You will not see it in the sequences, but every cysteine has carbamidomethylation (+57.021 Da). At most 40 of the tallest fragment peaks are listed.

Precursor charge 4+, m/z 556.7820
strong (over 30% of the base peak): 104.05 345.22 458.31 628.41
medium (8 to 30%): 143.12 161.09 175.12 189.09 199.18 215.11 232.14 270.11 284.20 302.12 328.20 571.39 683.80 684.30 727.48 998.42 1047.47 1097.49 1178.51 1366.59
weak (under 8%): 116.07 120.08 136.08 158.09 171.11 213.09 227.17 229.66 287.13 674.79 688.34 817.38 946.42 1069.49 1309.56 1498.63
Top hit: TSMTEEYRVPDGMVGLIIGR
Reliability: 99%
PTMs: none | Theoretical neutral mass: 2223.1028 Da | Mass error: -1.7 ppm | Source protein: Far upstream element-binding protein 2 (KHSRP, Q92945) | Measured neutral mass: 2223.099 Da
Peak labels: 104.05 (imm M), 136.08 (imm Y), 143.12 (internal GL-CO), 158.09 (y1-NH3), 161.09 (a2), 171.11 (internal GL), 175.12 (y1), 189.09 (b2), 199.18 (internal LI-CO), 213.09 (internal PD), 215.11 (y2-NH3), 227.17 (internal LI), 229.66 (y4++), 232.14 (y2), 270.11 (internal PDG), 284.20 (internal GLI), 302.12 (b3-H2O), 328.20 (y3-NH3), 345.22 (y3), 458.31 (y4), 571.39 (y5), 628.41 (y6), 674.79 (b12-H2O++), 683.80 (b12++), 684.30 (b12++ M+1), 727.48 (y7), 998.42 (b8), 1069.49 (a9), 1097.49 (b9), 1309.56 (b11), 1366.59 (b12)

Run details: The sample was sourced from Homo sapiens. Proteolysis was carried out with trypsin. How were the ions fragmented? By HCD.